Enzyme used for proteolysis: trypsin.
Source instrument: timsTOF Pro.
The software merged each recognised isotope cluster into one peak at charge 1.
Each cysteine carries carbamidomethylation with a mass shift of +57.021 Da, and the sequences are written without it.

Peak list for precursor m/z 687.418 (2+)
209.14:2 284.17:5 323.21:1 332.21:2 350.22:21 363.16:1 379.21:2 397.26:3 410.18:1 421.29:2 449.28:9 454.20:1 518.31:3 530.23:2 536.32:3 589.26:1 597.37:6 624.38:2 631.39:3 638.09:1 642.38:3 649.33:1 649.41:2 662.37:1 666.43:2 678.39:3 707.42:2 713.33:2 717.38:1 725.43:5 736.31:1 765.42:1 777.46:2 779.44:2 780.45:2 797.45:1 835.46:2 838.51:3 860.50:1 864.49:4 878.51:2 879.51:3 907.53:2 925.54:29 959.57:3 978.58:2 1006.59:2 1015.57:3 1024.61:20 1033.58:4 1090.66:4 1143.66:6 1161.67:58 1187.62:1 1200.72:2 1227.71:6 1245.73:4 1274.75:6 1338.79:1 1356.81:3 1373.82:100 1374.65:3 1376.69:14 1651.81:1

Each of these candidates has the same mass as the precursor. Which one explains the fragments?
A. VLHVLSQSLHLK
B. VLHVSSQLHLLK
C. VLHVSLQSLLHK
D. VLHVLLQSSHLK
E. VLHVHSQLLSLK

C, peptide VLHVSLQSLLHK.

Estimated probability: 99%
Peak identities: y(2) = 284.17; b(3)-H2O = 332.21; b(3) = 350.22; y(3) = 397.26; a(4) = 421.29; b(4) = 449.28; b(5)-H2O = 518.31; b(5) = 536.32; y(5) = 597.37; b(6)-H2O = 631.39; b(6) = 649.41; y(6)-H2O = 707.42; y(6) = 725.43; b(7) = 777.46; y(7) = 838.51; b(8) = 864.49; y(8)-H2O = 907.53; y(8) = 925.54; b(9)-H2O = 959.57; y(9)-H2O = 1006.59; y(9) = 1024.61; b(10) = 1090.66; y(10)-H2O = 1143.66; y(10) = 1161.67; b(11) = 1227.71; y(11) = 1274.75; parent = 1373.82